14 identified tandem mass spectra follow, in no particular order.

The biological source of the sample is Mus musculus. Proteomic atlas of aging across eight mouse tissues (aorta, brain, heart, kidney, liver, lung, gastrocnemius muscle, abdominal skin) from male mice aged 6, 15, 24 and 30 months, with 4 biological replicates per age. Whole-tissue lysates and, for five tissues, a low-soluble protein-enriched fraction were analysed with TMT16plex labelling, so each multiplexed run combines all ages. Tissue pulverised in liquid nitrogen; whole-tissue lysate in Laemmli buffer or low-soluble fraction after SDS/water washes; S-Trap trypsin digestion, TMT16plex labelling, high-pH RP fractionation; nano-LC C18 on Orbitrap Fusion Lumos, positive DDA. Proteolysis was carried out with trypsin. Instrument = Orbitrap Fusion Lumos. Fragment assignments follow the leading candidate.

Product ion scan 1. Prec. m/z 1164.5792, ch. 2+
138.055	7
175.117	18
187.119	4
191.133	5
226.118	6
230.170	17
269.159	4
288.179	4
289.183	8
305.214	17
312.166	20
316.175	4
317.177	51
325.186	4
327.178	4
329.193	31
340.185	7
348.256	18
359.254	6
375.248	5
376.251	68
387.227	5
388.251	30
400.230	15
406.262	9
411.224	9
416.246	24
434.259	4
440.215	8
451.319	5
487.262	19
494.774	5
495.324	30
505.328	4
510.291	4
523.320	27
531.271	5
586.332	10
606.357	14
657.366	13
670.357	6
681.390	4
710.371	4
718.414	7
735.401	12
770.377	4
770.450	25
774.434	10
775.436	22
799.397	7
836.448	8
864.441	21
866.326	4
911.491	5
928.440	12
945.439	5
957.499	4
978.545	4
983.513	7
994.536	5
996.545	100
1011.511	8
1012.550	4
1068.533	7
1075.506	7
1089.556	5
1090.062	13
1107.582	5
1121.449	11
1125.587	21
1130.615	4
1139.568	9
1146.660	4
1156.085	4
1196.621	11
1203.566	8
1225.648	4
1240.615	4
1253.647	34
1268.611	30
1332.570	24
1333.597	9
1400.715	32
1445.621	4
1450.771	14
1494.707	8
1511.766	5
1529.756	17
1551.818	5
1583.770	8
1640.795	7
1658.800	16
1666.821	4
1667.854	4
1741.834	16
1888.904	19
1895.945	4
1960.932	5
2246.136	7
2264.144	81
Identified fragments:
ion	m/z
y1	175.117
y3	329.193
y4	400.230
y5	487.262
y6	586.332
y7	657.366
y8	770.450
y10	996.545
y11	1125.587
y12	1196.621
y13	1253.647
y14	1400.715
y15	1529.756
y16	1658.800
b1	376.251
b2	523.320
b3	670.357
b4	799.397
b5	928.440
b6	1075.506
b8	1203.566
y3-NH3	312.166
y11-H2O	1107.582
y16-H2O	1640.795
y17-CH4SO	1741.834
y18-CH4SO	1888.904
b3-CH4SO	606.357
b4-CH4SO	735.401
b5-CH4SO	864.441
b6-CH4SO	1011.511
b7-CH4SO	1068.533
b8-CH4SO	1139.568
b9-CH4SO	1268.611
b11-CH4SO	1494.707
a1	348.256
a2	495.324
internal APG	226.118
internal PEL	340.185
internal PELA	411.224
internal PELAV	510.291
tag ion	305.214
Leading candidate: (tmtpro)-AFM(ox)EEFGAEPELAVSAPGR (99%)
Precursor error: +0.4 ppm | Bonds covered: 16 of 18 | From protein: Galactokinase (Galk1, Q9R0N0) | Organism: Mus musculus | Order not fixed by the main ion series: P10-E11, P17-G18

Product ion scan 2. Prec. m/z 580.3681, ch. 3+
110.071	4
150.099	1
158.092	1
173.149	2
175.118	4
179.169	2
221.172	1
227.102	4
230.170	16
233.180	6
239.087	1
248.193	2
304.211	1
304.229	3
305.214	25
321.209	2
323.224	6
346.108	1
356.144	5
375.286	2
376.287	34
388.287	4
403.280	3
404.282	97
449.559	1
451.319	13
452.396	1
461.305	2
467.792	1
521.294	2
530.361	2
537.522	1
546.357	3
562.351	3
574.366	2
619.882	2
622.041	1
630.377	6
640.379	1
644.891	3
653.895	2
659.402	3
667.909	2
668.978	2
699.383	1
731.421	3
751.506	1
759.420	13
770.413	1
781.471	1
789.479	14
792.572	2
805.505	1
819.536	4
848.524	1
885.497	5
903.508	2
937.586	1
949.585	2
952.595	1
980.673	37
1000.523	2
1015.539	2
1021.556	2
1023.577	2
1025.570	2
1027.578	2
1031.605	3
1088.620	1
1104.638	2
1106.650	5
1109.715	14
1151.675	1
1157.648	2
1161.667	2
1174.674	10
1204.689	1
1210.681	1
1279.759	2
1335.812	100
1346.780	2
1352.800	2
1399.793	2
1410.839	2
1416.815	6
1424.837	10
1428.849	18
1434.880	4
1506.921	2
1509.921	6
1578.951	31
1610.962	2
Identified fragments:
ion	m/z
y1	451.319
y3	980.673
y4	1109.715
y5^2+	619.882
y6	1335.812
b1	404.282
b3	630.377
b4	759.420
b6^2+	644.891
y4-H2O^2+	546.357
y6-H2O^2+	659.402
a1	376.287
a4	731.421
precursor-H2O^3+	574.366
internal PE	227.102
internal PEE	356.144
internal PK(tmtpro)	530.361
internal PEEPK(tmtpro)	885.497
tag ion	305.214
Leading candidate: (tmtpro)-VPEEPK(tmtpro)K(tmtpro) (95%)
Precursor error: +0.8 ppm | Bonds covered: 5 of 6 | From protein: Titin (Ttn, A2ASS6) | Organism: Mus musculus | Order not fixed by the main ion series: P5-K6

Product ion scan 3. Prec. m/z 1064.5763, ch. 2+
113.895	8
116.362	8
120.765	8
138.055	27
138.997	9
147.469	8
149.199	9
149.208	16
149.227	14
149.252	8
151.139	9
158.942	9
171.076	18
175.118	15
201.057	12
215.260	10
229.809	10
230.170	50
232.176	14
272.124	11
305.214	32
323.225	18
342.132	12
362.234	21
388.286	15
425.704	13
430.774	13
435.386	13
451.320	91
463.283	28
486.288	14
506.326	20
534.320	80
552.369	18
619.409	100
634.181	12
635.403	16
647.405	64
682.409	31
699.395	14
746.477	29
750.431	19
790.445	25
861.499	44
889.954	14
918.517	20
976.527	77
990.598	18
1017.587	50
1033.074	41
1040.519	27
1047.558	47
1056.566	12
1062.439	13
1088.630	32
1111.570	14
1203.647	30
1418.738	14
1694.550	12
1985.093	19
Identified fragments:
ion	m/z
y1	451.320
y2	552.369
y3	699.395
y6	1040.519
y7	1111.570
b1	362.234
b2	463.283
b3	534.320
b4	647.405
b5	746.477
b6	861.499
b7	918.517
b8	1017.587
b9	1088.630
y3-CH4SO	635.403
y4-CH4SO	750.431
y6-CH4SO	976.527
y7-CH4SO	1047.558
y9-CH4SO	1203.647
a3	506.326
a4	619.409
internal VDG	272.124
internal PED	342.132
tag ion	305.214
Leading candidate: (tmtpro)-GTAIVDGVAPEDM(ox)TK(tmtpro) (99%)
Precursor error: +0.1 ppm | Bonds covered: 12 of 14 | From protein: Dynein regulatory complex subunit 4 (Gas8, Q60779) | Organism: Mus musculus | Order not fixed by the main ion series: P10-D12

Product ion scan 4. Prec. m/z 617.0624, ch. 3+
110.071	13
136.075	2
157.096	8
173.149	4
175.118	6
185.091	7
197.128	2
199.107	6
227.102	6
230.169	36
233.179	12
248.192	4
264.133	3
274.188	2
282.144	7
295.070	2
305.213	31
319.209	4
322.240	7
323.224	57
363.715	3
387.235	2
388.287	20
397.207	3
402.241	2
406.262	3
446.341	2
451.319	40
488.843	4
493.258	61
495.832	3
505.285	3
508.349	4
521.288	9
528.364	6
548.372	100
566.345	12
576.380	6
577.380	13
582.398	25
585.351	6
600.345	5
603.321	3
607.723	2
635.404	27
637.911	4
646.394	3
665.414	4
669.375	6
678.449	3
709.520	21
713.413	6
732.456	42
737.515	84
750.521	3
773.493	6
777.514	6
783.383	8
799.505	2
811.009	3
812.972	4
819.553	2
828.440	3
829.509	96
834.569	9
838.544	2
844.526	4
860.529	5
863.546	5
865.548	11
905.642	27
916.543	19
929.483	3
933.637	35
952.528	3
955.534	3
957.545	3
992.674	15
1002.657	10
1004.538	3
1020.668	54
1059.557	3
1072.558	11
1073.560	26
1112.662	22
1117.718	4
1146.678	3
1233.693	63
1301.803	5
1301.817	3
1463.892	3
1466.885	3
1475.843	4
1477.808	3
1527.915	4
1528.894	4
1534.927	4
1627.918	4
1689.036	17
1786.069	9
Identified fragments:
ion	m/z
y1	451.319
y2	548.372
y3	635.404
y4	732.456
y5	829.509
y6	916.543
y8	1112.662
b1	737.515
b2	834.569
b3	933.637
b4	1020.668
b5	1117.718
b7	1301.803
b4-H2O	1002.657
a1	709.520
a3	905.642
a4	992.674
internal SP-CO	157.096
internal SP	185.091
internal PV	197.128
internal SPP-H2O	264.133
internal SPP	282.144
tag ion	305.213
Leading candidate: (tmtpro)-K(tmtpro)PVSPPSPK(tmtpro) (99%)
Precursor error: -0.0 ppm | Bonds covered: 8 of 8 | From protein: FH1/FH2 domain-containing protein 1 (Fhod1, Q6P9Q4) | Organism: Mus musculus | Order not fixed by the main ion series: none

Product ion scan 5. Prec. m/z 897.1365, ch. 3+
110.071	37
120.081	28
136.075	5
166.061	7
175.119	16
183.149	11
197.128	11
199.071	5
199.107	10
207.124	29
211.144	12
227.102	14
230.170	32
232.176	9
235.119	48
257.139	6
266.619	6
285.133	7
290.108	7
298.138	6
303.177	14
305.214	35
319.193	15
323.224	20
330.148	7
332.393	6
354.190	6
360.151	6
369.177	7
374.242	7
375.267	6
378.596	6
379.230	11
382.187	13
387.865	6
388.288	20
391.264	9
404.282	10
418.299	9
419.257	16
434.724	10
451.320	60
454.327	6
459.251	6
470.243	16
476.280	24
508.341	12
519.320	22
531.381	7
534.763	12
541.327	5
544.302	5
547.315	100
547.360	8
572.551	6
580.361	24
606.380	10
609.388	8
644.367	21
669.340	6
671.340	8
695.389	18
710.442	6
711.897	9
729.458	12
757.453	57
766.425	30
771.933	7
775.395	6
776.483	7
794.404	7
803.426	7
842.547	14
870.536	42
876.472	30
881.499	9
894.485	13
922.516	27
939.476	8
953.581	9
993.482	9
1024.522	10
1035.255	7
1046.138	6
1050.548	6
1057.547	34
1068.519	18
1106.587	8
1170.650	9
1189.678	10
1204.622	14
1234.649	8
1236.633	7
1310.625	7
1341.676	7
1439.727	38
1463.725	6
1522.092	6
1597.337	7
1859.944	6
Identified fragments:
ion	m/z
y1	451.320
y2	580.361
y3	695.389
y4	766.425
y5	894.485
y6	1057.547
y7	1204.622
y8	1341.676
y8^2+	671.340
b1	419.257
b2	476.280
b3	547.315
b4	644.367
b5	757.453
b6	870.536
y5-H2O	876.472
b2-NH3	459.251
b9-NH3	1234.649
a1	391.264
a3	519.320
a5	729.458
a6	842.547
internal PI-CO	183.149
internal PH-CO	207.124
internal PI	211.144
internal PH	235.119
internal HF-CO	257.139
internal HF	285.133
internal FPH	382.187
Imm-H	110.071
Imm-F	120.081
Imm-Y	136.075
tag ion	305.214
Leading candidate: (tmtpro)-NGAPIIM(ox)SFPHFYQADEK(tmtpro) (99%)
Precursor error: +0.4 ppm | Bonds covered: 14 of 17 | From protein: Lysosome membrane protein 2 (Scarb2, O35114) | Organism: Mus musculus | Order not fixed by the main ion series: M7-P10

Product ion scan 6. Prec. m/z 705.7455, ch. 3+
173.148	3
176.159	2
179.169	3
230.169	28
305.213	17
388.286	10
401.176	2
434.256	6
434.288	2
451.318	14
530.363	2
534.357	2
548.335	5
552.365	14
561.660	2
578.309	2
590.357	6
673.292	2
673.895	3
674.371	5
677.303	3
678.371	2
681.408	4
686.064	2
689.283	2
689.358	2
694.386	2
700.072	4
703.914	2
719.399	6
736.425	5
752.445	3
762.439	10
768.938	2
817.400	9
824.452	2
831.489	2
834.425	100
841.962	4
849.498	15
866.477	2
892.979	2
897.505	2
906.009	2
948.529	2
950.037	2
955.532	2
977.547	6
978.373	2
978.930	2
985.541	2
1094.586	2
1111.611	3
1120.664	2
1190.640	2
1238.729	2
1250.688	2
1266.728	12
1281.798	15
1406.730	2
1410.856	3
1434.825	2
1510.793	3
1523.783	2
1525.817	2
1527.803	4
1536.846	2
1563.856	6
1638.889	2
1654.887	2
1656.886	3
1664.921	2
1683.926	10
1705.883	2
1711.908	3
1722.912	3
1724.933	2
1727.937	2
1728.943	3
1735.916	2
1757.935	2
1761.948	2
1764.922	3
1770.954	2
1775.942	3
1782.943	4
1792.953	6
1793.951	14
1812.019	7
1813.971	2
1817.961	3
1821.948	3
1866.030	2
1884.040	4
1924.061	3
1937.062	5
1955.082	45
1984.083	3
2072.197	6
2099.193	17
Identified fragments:
ion	m/z
y1	451.318
y2	552.365
y3	681.408
y4	752.445
y5	849.498
y6	1281.798
b1	434.256
b2	590.357
b3	719.399
b4	834.425
b5	1266.728
b7	1434.825
b8	1563.856
y1-NH3	434.288
y2-H2O	534.357
y5-H2O	831.489
b4-NH3	817.400
a5	1238.729
precursor-NH3^3+	700.072
internal RED	401.176
tag ion	305.213
Leading candidate: (tmtpro)-EREDK(tmtpro)PAETK(tmtpro) (99%)
Precursor error: -0.3 ppm | Bonds covered: 9 of 9 | From protein: LIM domain and actin-binding protein 1 (Lima1, Q9ERG0) | Organism: Mus musculus | Order not fixed by the main ion series: none

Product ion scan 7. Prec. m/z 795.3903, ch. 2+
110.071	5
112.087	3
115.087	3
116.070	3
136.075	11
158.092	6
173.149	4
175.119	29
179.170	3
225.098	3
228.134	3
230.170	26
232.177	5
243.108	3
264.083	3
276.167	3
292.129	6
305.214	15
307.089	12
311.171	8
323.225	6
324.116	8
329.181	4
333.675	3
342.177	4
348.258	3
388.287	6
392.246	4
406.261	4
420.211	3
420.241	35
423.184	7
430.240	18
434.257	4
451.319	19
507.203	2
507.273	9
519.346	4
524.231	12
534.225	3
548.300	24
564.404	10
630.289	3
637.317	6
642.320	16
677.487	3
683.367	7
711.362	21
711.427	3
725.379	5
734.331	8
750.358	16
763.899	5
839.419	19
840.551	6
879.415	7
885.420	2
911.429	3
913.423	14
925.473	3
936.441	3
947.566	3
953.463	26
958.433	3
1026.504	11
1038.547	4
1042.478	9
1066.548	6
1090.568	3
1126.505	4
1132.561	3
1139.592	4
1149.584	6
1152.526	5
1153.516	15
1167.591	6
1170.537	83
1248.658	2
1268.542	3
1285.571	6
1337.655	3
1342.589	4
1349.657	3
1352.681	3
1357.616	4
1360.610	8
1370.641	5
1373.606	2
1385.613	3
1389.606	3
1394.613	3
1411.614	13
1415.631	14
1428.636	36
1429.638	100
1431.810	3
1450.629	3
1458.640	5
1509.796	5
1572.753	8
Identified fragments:
ion	m/z
y1	175.119
y2	324.116
y3	423.184
y4	524.231
y5	637.317
y7	879.415
y8	1042.478
y9	1170.537
b1	420.241
b2	548.300
b3	711.362
b4	839.419
b5	953.463
b6	1066.548
b7	1167.591
y1-NH3	158.092
y2-NH3	307.089
y4-NH3	507.203
y6-NH3	734.331
y9-H2O	1152.526
y9-NH3	1153.516
b5-NH3	936.441
b7-H2O	1149.584
b8-H2O	1248.658
a1	392.246
a3	683.367
a5	925.473
a6	1038.547
a7	1139.592
internal NI	228.134
internal QN	243.108
internal QY	292.129
internal NIT-H2O	311.171
internal NIT	329.181
Imm-R-NH3	112.087
Imm-Y	136.075
tag ion	305.214
Leading candidate: [+304.2071]-DQYQNITVC[+45.9877]R (90%)
From protein: X-ray repair cross-complementing protein 5 (Xrcc5, P27641) | Organism: Mus musculus

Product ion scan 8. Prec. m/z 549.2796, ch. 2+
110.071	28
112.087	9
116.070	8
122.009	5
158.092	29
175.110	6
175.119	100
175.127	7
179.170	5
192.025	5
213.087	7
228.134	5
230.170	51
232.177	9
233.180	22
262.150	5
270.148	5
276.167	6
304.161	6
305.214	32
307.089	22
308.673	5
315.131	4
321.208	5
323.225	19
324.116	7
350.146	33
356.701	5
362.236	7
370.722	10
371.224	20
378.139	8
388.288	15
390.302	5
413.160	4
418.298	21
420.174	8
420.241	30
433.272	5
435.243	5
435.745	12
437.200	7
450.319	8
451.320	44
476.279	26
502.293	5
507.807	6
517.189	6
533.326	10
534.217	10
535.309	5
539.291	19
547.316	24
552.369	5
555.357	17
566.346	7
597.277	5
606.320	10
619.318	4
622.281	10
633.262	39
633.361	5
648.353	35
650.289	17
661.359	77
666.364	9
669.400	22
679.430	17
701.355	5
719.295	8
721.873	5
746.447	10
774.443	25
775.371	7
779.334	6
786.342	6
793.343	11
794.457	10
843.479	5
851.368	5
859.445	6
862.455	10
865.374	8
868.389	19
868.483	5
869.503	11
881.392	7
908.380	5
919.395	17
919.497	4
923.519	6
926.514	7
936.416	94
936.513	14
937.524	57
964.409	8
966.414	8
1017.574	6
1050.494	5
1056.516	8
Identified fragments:
ion	m/z
y1	175.119
y2	324.116
y3	437.200
y5	622.281
b1	362.236
b2	476.279
b3	547.316
b4	661.359
b5	774.443
y1-NH3	158.092
y2-NH3	307.089
y3-NH3	420.174
y4-NH3	534.217
y6-NH3	719.295
a4	633.361
a5	746.447
Imm-R-NH3	112.087
tag ion	305.214
Leading candidate: [+304.2071]-GNANLC[+45.9877]R (90%)
From protein: Rabankyrin-5 (Ankfy1, Q810B6) | Organism: Mus musculus

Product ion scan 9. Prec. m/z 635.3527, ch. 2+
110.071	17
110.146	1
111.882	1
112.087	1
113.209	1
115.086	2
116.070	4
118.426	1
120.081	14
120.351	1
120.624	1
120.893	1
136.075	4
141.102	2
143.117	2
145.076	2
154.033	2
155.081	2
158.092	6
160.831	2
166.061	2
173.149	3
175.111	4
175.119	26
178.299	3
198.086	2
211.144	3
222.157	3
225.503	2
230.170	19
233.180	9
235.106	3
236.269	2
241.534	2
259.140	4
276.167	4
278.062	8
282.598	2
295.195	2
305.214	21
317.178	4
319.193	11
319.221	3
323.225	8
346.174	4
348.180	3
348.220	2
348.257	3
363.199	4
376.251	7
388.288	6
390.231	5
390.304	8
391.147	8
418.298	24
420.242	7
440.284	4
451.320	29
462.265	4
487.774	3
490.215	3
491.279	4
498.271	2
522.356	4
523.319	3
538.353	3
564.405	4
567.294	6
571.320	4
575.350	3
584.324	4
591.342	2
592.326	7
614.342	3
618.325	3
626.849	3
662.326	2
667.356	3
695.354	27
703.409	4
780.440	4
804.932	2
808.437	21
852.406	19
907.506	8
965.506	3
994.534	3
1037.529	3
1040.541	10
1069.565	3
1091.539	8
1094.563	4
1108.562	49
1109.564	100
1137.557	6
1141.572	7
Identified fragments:
ion	m/z
y1	175.119
y2	276.167
y3	363.199
y4	462.265
y5	575.350
y6	703.409
y7	852.406
b1	418.298
b2	567.294
b3	695.354
b4	808.437
b5	907.506
b6	994.534
y1-NH3	158.092
y2-NH3	259.140
y3-NH3	346.174
a1	390.304
a3	667.356
a4	780.440
internal C[+45.9877]QI	391.147
internal C[+45.9877]QIV	490.215
Imm-R-NH3	112.087
tag ion	305.214
Leading candidate: [+304.2071]-IC[+45.9877]QIVSTR (90%)
From protein: Hexokinase-2 (Hk2, O08528) | Organism: Mus musculus

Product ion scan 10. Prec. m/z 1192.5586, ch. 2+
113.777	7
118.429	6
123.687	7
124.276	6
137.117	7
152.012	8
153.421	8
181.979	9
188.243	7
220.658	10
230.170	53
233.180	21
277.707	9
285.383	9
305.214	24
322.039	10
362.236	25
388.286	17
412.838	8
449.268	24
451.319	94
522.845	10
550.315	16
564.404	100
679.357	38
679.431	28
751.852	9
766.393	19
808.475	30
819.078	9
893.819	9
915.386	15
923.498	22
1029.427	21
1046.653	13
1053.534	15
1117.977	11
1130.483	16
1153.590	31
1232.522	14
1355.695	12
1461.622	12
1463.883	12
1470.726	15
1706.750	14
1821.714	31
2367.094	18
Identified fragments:
ion	m/z
y1	451.319
y2	564.404
y3	679.431
y4	808.475
y5	923.498
y7	1153.590
y9	1355.695
b1	362.236
b2	449.268
b3	550.315
b4	679.357
b5	766.393
b6	915.386
b7	1029.427
b8	1130.483
b11	1461.622
tag ion	305.214
Leading candidate: [+304.2071]-GSTESC[+45.9877]NTTTEDEDLK[+304.2071] (90%)
From protein: Calcium/calmodulin-dependent protein kinase type II subunit gamma (Camk2g, Q923T9) | Organism: Mus musculus

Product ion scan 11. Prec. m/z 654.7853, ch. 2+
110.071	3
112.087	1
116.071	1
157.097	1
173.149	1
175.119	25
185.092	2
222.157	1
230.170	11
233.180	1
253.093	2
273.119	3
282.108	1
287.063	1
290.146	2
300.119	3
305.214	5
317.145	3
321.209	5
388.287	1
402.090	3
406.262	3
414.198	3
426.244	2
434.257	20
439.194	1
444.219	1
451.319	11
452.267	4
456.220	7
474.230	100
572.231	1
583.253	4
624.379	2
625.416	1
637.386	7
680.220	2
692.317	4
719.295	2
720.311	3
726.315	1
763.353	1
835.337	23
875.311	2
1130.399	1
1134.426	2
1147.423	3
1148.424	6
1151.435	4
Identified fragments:
ion	m/z
y1	175.119
y2	290.146
y4	474.230
y6	726.315
y7	875.311
b1	434.257
b2	583.253
b3	720.311
b4	835.337
y2-NH3	273.119
y4-H2O	456.220
y5-NH3	572.231
a1	406.262
a3	692.317
internal PS-CO	157.097
internal PS	185.092
internal HD	253.093
internal DPS-H2O	282.108
internal C[+45.9877]H	287.063
internal DPS	300.119
internal C[+45.9877]HD	402.090
Imm-H	110.071
Imm-R-NH3	112.087
tag ion	305.214
Leading candidate: [+304.2071]-EC[+45.9877]HDPSDR (90%)
From protein: Propionyl-CoA carboxylase beta chain, mitochondrial (Pccb, Q99MN9) | Organism: Mus musculus

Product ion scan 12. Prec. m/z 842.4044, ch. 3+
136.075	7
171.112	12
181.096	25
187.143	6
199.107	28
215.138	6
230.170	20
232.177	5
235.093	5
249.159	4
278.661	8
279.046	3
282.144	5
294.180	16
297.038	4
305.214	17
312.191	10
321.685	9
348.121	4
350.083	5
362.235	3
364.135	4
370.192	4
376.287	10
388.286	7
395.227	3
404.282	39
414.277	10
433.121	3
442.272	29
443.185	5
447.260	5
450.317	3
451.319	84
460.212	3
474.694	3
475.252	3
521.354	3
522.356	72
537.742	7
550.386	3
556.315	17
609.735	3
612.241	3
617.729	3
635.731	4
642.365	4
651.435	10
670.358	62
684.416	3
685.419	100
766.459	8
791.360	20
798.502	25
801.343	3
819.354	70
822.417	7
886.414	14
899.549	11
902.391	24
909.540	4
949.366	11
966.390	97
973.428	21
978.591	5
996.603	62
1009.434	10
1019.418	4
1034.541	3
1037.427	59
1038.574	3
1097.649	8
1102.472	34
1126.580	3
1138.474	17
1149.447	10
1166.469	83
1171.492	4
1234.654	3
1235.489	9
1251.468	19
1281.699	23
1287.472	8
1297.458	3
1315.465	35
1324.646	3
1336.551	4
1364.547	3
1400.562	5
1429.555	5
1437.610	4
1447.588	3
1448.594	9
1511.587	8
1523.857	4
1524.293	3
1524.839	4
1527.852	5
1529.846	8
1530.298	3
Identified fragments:
ion	m/z
y1	451.319
y2	522.356
y3	685.419
y4	798.502
y5	899.549
y6	996.603
y7	1097.649
b1	442.272
b2	556.315
b2^2+	278.661
b3	670.358
b4	819.354
b5	966.390
b6	1037.427
b7	1166.469
b8	1315.465
y6-H2O	978.591
b4-H2O	801.343
b5-CH4SO	902.391
b5-NH3	949.366
b5-H2O^2+	474.694
b6-CH4SO	973.428
b6-H2O	1019.418
b7-CH4SO	1102.472
b7-NH3	1149.447
b8-CH4SO	1251.468
b8-H2O	1297.458
b9-CH4SO	1364.547
b10-H2O	1511.587
a1	414.277
a3	642.365
a4	791.360
a6	1009.434
a7	1138.474
a8	1287.472
internal TP-CO	171.112
internal TP-H2O	181.096
internal LT-CO	187.143
internal TP	199.107
internal LT	215.138
internal EC[+45.9877]	279.046
internal LTP-H2O	294.180
internal C[+45.9877]M[+15.9949]	297.038
internal LTP	312.191
internal M[+15.9949]AE	348.121
internal AEC[+45.9877]	350.083
internal C[+45.9877]LT	364.135
internal PTIY	475.252
Imm-Y	136.075
tag ion	305.214
Leading candidate: [+304.2071]-HNNC[+45.9877]M[+15.9949]AEC[+45.9877]LTPTIYAK[+304.2071] (90%)
From protein: Creatine kinase S-type, mitochondrial (Ckmt2, Q6P8J7) | Organism: Mus musculus

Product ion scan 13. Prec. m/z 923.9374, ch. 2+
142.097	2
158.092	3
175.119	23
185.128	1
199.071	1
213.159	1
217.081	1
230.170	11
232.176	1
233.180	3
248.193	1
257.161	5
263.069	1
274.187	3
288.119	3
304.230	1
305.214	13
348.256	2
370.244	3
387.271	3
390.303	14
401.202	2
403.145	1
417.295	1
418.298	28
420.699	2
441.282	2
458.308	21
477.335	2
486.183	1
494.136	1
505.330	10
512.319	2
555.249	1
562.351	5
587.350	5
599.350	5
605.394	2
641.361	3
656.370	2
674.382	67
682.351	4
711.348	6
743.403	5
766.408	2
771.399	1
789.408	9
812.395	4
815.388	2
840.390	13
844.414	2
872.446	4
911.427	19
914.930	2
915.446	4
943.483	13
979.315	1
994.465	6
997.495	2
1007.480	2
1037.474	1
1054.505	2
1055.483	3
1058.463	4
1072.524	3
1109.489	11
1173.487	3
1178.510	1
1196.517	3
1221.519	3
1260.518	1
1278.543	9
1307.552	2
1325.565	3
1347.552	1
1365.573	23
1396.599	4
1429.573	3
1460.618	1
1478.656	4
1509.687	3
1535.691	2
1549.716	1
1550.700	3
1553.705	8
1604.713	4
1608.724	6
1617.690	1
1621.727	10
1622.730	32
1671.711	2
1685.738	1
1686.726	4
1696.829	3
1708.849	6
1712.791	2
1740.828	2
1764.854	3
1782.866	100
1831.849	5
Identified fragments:
ion	m/z
y1	175.119
y2	274.187
y3	387.271
y4	458.308
y5	587.350
y6	674.382
y7	789.408
y9	1007.480
y13	1429.573
b1	418.298
b2	505.330
b3	562.351
b4	711.348
b5	840.390
b6	911.427
b7	1058.463
b8	1173.487
b9	1260.518
y1-NH3	158.092
y2-NH3	257.161
y3-NH3	370.244
y4-NH3	441.282
y6-H2O	656.370
y7-H2O	771.399
y8-CH4SO	872.446
y9-CH4SO	943.483
y10-CH4SO	1072.524
y11-CH4SO	1221.519
y12-CH4SO	1278.543
y13-CH4SO	1365.573
b7-CH4SO	994.465
b8-CH4SO	1109.489
b9-CH4SO	1196.517
b10-CH4SO	1325.565
b11-CH4SO	1396.599
b12-CH4SO	1509.687
a1	390.303
a2	477.335
a5	812.395
precursor-H2O^2+	914.930
internal AL	185.128
internal SE-H2O	199.071
internal LV	213.159
internal SE	217.081
internal M[+15.9949]D	263.069
internal SEA	288.119
internal SEAL	401.202
internal DSEA	403.145
tag ion	305.214
Leading candidate: [+304.2071]-LSGC[+45.9877]EAM[+15.9949]DSEALVR (90%)

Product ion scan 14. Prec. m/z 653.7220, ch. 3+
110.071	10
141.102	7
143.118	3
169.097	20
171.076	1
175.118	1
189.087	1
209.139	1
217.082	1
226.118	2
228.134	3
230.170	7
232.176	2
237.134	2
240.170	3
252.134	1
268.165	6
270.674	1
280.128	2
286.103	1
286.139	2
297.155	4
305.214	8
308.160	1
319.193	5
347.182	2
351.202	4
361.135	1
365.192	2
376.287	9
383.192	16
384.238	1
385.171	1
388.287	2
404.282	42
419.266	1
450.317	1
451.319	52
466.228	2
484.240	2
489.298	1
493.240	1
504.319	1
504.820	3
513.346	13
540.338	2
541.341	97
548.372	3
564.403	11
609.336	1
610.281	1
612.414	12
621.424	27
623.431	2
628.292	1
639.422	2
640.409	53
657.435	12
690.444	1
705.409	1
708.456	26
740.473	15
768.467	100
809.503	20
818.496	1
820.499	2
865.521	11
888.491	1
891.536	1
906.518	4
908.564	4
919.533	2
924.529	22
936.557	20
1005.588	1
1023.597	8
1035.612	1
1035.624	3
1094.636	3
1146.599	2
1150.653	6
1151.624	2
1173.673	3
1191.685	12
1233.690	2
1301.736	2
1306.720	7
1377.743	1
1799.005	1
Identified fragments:
ion	m/z
y1	451.319
y2	564.403
y3	621.424
y4	708.456
y5	809.503
y6	924.529
y7	1023.597
y8	1094.636
y9	1191.685
b1	404.282
b2	541.341
b3	640.409
b4	768.467
b5	865.521
b6	936.557
b7	1035.624
b8	1150.653
y4-H2O	690.444
y6-H2O	906.518
y7-H2O	1005.588
y9-H2O	1173.673
y10-H2O	1301.736
b6-NH3	919.533
b9-H2O	1233.690
b11-H2O	1377.743
a1	376.287
a2	513.346
a3	612.414
a4	740.473
a6	908.564
internal PA-CO	141.102
internal PA	169.097
internal TS-H2O	171.076
internal TS	189.087
internal HV-CO	209.139
internal DT	217.082
internal QP	226.118
internal VQ	228.134
internal HV	237.134
internal PAV	268.165
internal AVD	286.139
internal QPA	297.155
internal DTSG	361.135
internal HVQ	365.192
internal PAVD	383.192
internal PAVDT	484.240
Imm-H	110.071
tag ion	305.214
Leading candidate: (tmtpro)-VHVQPAVDTSGIK(tmtpro) (99%)
Precursor error: -0.2 ppm | Bonds covered: 12 of 12 | From protein: Filamin-C (Flnc, Q8VHX6) | Organism: Mus musculus | Order not fixed by the main ion series: none